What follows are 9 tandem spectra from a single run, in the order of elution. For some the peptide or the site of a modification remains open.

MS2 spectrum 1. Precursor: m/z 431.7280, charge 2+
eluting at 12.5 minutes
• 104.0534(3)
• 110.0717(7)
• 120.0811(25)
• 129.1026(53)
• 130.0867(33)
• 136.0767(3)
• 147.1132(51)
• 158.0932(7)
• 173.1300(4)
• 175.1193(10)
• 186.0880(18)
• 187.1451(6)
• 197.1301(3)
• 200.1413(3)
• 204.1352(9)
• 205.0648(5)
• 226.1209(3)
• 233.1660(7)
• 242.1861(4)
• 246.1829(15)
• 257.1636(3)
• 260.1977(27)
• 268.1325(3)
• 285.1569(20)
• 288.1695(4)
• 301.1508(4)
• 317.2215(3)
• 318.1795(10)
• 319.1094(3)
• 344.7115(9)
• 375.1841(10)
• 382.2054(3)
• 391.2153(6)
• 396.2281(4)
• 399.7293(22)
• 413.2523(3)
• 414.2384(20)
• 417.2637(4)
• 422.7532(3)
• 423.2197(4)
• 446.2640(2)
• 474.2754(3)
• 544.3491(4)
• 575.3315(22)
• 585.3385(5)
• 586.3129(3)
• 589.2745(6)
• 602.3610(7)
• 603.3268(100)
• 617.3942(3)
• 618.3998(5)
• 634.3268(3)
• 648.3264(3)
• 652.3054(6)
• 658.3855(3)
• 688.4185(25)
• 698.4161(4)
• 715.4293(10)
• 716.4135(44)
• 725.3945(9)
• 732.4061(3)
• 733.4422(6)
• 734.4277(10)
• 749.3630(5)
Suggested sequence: M(ox)GNLLNGK
P(correct): 0.75
Peak assignments:
y1 +K	147.1132
y2 +G	204.1352
y3 +N	318.1795
y5 +LL	544.3491
y6 +N	658.3855
b2 +M(ox)G	205.0648
b3 +N	319.1094
y1-H2O	129.1026
y1-NH3	130.0867
y3-NH3	301.1508
y4-H2O	413.2523
y4-NH3	414.2384
prec-CH4SO²⁺	399.7293
prec-NH3²⁺	423.2197
int. GNL	285.1569
imm. M	104.0534
Likely co-fragmented peptide: FLRGELK (2+, m/z 431.76): y2 260.1977, b3 417.2637, y4 446.2640, y5 602.3610, b5 603.3268, b6 716.4135

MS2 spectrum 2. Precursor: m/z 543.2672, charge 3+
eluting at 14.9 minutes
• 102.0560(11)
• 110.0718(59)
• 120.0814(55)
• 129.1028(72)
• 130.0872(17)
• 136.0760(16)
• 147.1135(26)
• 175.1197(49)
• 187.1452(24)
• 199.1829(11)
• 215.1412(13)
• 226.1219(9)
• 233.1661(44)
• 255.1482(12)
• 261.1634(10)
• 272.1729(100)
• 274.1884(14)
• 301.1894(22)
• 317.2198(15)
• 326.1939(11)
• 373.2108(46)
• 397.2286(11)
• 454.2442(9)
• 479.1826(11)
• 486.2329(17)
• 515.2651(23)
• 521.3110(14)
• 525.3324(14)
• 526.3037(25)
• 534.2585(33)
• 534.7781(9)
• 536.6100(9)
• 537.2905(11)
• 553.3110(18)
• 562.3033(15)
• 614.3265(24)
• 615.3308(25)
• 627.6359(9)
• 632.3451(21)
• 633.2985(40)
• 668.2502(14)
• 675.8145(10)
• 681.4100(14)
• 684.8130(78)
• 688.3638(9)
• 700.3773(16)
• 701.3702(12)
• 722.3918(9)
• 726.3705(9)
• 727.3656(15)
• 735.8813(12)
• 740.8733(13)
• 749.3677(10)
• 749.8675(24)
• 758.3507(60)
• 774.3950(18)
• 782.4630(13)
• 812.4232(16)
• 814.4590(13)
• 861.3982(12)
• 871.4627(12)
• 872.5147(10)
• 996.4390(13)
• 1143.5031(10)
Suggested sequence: unknown

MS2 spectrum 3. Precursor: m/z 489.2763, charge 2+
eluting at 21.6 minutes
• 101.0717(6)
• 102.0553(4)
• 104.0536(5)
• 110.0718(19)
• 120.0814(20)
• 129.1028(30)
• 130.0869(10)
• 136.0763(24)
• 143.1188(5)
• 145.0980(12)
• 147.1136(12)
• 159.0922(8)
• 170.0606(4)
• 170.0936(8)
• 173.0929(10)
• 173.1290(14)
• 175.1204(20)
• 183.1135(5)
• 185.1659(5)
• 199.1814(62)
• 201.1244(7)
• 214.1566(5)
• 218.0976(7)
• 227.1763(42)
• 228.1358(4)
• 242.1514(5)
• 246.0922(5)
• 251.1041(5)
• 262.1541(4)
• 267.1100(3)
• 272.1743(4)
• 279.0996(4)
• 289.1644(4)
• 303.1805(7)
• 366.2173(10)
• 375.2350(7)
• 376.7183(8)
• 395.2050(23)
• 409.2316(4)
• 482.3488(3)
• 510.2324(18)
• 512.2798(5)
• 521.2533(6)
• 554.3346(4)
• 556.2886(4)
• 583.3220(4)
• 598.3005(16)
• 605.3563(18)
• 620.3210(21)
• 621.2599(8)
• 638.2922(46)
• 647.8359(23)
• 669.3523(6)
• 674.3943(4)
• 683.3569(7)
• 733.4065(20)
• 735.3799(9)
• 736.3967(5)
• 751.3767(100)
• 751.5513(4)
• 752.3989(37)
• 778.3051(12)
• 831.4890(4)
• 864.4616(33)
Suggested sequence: ILLQDGYR
P(correct): 0.98
Elemental formula: C44H72N12O13
Intensity explained: 45%
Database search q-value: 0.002
Protein's organism: Nitratidesulfovibrio vulgaris
Peak assignments:
y1 +R	175.1204
y3 +GY	395.2050
y4 +D	510.2324
y5 +Q	638.2922
y6 +L	751.3767
y7 +L	864.4616
b2 +IL	227.1763
y5-NH3	621.2599
a2	199.1814
int. LQ-CO	214.1566
int. LQ	242.1514
imm. Q	101.0717
imm. Y	136.0763

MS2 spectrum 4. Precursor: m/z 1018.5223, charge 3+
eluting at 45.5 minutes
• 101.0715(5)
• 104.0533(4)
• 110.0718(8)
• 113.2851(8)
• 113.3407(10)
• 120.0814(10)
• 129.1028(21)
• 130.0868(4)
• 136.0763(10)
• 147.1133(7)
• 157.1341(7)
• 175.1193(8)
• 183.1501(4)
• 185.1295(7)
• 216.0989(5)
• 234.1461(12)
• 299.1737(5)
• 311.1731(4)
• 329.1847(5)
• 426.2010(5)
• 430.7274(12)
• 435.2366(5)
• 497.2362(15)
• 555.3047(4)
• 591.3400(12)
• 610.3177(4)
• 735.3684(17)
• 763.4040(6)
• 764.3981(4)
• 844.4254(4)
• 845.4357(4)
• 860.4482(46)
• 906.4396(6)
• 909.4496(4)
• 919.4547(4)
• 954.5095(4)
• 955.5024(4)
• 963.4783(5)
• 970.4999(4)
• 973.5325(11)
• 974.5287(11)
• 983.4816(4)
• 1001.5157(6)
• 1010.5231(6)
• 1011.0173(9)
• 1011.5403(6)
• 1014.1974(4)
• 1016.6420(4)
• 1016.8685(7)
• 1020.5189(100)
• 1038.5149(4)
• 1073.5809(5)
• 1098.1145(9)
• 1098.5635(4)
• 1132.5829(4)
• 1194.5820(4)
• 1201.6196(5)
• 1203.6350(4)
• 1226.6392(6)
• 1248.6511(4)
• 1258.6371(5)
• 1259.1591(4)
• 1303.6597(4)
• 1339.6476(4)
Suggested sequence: ALANYFLDTHISANGYTEVLPPFMVNR
P(correct): 0.85
Elemental formula: C140H209N35O40S
Intensity explained: 26%
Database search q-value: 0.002
Protein's organism: Nitratidesulfovibrio vulgaris
Peak assignments:
y1 +R	175.1193
y7	860.4482
y7²⁺	430.7274
y8 +L	973.5325
b2 +AL	185.1295
y15-H2O²⁺	845.4357
a2	157.1341
int. LAN	299.1737
imm. M	104.0533
imm. H	110.0718
imm. F	120.0814
imm. Y	136.0763
y8 M+1	974.5287

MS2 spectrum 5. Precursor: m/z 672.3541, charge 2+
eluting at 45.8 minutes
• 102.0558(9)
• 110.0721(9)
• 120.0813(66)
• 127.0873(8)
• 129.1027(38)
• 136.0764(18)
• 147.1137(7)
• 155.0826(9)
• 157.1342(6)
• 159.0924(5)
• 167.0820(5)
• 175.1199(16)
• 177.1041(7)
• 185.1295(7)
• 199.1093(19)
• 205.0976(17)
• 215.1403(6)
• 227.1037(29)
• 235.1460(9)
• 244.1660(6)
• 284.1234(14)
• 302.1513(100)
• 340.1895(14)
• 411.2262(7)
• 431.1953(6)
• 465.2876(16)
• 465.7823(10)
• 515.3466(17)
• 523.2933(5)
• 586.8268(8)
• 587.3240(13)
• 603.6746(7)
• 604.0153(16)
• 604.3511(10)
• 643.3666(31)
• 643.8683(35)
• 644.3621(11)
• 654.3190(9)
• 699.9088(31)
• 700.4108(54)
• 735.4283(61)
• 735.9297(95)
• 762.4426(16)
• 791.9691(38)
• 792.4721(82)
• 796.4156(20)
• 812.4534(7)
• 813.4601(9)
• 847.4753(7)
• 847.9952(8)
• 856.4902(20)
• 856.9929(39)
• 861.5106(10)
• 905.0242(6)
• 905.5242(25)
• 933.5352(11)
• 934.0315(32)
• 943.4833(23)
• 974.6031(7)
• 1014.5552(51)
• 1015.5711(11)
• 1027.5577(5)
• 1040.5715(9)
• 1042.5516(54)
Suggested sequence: WRLPQDFVPW
P(correct): 0.55
Peak assignments:
y1 +W	205.0976
y2 +P	302.1513
b6	796.4156
b7 +F	943.4833
b8 +V	1042.5516
a8	1014.5552
imm. F	120.0813
imm. W	159.0924

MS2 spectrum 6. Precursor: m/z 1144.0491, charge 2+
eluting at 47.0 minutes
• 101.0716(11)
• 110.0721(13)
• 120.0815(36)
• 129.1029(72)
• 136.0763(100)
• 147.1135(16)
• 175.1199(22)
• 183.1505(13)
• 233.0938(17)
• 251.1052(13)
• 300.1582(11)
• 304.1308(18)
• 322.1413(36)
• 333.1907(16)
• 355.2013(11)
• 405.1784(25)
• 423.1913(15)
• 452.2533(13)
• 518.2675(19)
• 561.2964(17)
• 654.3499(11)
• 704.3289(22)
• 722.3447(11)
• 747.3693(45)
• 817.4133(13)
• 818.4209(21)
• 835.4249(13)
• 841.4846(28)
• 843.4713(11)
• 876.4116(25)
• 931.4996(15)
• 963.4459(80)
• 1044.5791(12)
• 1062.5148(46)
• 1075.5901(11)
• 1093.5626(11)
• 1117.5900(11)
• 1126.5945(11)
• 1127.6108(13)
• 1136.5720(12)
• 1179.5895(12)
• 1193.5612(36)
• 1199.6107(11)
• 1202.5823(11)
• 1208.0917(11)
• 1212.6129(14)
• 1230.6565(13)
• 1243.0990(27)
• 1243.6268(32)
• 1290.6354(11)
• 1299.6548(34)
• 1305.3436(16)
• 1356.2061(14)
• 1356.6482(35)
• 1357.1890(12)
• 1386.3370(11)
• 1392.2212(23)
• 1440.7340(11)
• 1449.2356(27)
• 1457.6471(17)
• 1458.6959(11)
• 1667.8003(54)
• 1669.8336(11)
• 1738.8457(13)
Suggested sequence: none found
Some peaks fit a peptide that may have been co-isolated: YSATIDAILAQTGFNKAPLTYMVSEGEVEGTR (3+, m/z 1144.91): y1 175.1199, b3 322.1413, y3 333.1907, y5 561.2964, b8 835.4249, y8 876.4116, y15 1667.8003

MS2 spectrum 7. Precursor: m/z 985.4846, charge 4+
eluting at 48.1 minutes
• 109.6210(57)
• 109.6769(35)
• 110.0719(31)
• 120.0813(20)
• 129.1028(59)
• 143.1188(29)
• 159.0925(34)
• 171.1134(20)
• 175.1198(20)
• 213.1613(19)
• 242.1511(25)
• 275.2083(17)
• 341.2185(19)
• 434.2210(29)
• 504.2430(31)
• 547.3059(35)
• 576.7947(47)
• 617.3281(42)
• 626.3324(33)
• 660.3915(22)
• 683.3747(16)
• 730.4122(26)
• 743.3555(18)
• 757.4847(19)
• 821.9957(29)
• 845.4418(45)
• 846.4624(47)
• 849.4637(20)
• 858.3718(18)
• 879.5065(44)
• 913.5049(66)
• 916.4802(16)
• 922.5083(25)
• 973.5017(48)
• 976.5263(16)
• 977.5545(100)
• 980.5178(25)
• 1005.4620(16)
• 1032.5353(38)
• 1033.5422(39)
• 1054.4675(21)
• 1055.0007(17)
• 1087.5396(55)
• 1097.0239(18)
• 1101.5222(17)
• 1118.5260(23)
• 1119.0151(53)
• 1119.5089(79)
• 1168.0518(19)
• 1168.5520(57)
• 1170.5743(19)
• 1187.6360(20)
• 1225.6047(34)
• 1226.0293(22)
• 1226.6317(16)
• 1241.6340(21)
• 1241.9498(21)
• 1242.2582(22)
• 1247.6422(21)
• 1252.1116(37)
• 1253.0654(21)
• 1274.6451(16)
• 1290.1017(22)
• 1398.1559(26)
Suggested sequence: unknown

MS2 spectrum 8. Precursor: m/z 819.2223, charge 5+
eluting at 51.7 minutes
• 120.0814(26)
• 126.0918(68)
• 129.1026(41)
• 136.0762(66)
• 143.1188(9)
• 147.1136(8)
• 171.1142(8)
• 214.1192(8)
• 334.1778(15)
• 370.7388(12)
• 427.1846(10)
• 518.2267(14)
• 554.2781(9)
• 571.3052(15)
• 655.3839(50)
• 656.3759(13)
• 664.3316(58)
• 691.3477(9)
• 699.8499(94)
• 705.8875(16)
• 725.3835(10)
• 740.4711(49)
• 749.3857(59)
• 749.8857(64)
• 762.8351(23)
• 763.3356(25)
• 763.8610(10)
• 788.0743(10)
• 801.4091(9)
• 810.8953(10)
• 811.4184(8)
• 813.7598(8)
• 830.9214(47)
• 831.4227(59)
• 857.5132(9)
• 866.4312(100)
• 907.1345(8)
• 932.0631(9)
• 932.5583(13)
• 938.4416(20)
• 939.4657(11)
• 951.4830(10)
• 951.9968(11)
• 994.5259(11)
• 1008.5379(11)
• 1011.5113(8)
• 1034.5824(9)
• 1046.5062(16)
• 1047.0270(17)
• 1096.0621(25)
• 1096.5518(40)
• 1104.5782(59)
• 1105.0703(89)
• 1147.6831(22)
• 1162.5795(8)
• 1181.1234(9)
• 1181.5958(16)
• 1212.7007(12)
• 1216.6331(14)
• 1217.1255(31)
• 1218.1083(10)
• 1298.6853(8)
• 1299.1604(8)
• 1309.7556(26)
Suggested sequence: SDFSVIGTWKDDIKIDAEAVK(ac)AYVAGEFKPNAGAHSGR
P(correct): 0.85
Elemental formula: C183H279N49O58
Intensity explained: 53%
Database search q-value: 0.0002
Protein's organism: Nitratidesulfovibrio vulgaris
Peak assignments:
y9	866.4312
y10 +K	994.5259
y11²⁺ +F	571.3052
y13²⁺ +GE	664.3316
y14²⁺ +A	699.8499
y15²⁺ +V	749.3857
y16²⁺ +Y	830.9214
y16³⁺	554.2781
y18²⁺ +K(ac)A	951.4830
y20³⁺ +AV	691.3477
b19²⁺	1046.5062
b20²⁺ +V	1096.0621
b21²⁺ +K(ac)	1181.1234
b22²⁺ +A	1216.6331
b22³⁺	811.4184
b5-H2O	518.2267
int. FSV	334.1778
imm. F	120.0814
imm. K(ac)-NH3	126.0918
imm. Y	136.0762
imm. K(ac)	143.1188
y15²⁺ M+1	749.8857
y16²⁺ M+1	831.4227
b22²⁺ M+1	1217.1255

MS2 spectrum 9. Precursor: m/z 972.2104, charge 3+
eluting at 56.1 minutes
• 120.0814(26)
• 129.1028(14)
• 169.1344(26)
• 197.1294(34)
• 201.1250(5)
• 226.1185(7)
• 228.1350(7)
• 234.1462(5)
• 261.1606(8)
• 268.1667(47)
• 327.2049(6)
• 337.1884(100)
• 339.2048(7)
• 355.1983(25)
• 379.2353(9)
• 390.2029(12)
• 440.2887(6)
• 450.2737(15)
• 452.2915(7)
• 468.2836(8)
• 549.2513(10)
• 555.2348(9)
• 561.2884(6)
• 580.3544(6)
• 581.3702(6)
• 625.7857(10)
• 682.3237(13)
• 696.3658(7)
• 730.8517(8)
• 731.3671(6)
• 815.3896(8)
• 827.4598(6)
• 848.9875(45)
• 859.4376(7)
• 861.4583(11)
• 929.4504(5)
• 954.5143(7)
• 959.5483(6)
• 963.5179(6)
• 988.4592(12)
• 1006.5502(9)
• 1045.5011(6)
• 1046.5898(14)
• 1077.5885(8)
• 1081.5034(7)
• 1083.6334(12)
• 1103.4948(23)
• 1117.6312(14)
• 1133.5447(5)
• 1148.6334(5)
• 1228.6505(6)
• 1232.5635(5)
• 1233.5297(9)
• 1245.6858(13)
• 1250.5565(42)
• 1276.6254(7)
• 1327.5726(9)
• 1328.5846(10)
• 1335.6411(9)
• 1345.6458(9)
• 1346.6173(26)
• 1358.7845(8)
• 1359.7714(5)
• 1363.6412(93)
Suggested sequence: KPEILAPAGDTSAFLAAIAAGADAVYLGLK
P(correct): 0.60
Peak assignments:
y10	1006.5502
y11 +A	1077.5885
y12 +A	1148.6334
b3 +KPE	355.1983
b4 +I	468.2836
b5 +L	581.3702
b17²⁺	827.4598
y1-H2O	129.1028
y8-NH3	861.4583
b3-H2O	337.1884
b4-H2O	450.2737
a3	327.2049
a4	440.2887
int. PAG	226.1185
imm. F	120.0814

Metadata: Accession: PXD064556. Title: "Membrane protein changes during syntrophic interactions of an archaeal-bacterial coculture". The study covers Nitratidesulfovibrio vulgaris str. Hildenborough and Methanococcus maripaludis S2. Experimental condition: material: whole cells; medium: CCMA medium, anaerobic, 37 °C; time: stationary phase. Enzyme used for proteolysis: trypsin. Instrument: Orbitrap Exploris 480; fragmentation: HCD.